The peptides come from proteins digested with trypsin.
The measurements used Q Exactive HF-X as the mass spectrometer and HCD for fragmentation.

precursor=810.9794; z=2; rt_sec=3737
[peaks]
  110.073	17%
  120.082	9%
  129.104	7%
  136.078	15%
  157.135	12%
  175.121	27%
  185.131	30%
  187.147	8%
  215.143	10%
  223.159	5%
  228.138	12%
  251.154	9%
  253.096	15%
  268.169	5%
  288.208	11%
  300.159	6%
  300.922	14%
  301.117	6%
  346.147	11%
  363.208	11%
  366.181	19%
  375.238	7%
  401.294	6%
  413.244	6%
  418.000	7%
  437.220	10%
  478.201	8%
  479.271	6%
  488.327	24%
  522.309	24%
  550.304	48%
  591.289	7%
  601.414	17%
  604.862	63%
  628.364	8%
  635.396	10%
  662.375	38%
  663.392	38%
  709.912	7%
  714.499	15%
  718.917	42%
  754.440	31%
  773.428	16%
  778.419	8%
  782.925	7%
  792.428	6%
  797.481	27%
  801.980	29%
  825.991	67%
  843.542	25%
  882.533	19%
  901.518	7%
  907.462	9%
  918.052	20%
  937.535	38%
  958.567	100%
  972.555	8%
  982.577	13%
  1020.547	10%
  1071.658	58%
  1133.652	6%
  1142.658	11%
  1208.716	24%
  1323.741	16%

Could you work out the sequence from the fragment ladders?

Precursor neutral mass is 1619.944 Da (m/z 810.9794, charge state 2+).

The y ladder begins at 19.018 (water plus a proton) and is read from the C-terminus:
y1 175.121: +156.103 = R
y2 288.208: +113.087 = L/I
y3 401.294: +113.086 = L/I
y4 488.327: +87.033 = S
y5 601.414: +113.087 = L/I
y6 714.499: +113.085 = L/I
y7 843.542: +129.043 = E
y8 958.567: +115.025 = D
y9 1071.658: +113.091 = L/I
y10 1208.716: +137.058 = H
y11 1323.741: +115.025 = D
From the end of the y ladder to the whole peptide (MH+): 297.21 = residues left unassigned

Reading from the N-terminal end, the b series starts at a proton (1.007):
b2 185.131: +184.124 = a gap that may be A + L/I (this step gives no order)
b4 413.244: +228.113 = a gap that may be D + L/I, or E + V, or M + P (this step gives no order)
b5 550.304: +137.060 = H
b6 663.392: +113.088 = L/I
b7 778.419: +115.027 = D
b8 907.462: +129.043 = E
b9 1020.547: +113.085 = L/I

Across the two ladders, b 185.131 to the complement of y 1323.741: 113.09 = L/I

Combined: [184.124 Da]LDHLDELLSLLR. These steps give only the mass of each gap. Any L could be I.

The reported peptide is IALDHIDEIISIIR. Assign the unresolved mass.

184.124 = IA (calculated 184.121)
Whole peptide: calculated 1619.925 Da, measured 1619.944.

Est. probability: 0.99
Ions assigned:
mz,ion
110.073,imm. H
157.135,a2
175.121,y1
185.131,b2
223.159,int HI-CO
251.154,int HI
253.096,int DH
288.208,y2
300.159,int ALD
366.181,int LDH
401.294,y3
413.244,b4
437.220,int ALDH
479.271,int LDHI
488.327,y4
522.309,a5
550.304,b5
601.414,y5
604.862,y10++
635.396,a6
662.375,y11++
663.392,b6
709.912,y12-H2O++
714.499,y6
718.917,y12++
754.440,y13++
778.419,b7
801.980,precursor-H2O++
843.542,y7
907.462,b8
958.567,y8
1020.547,b9
1071.658,y9
1133.652,b10
1208.716,y10
1323.741,y11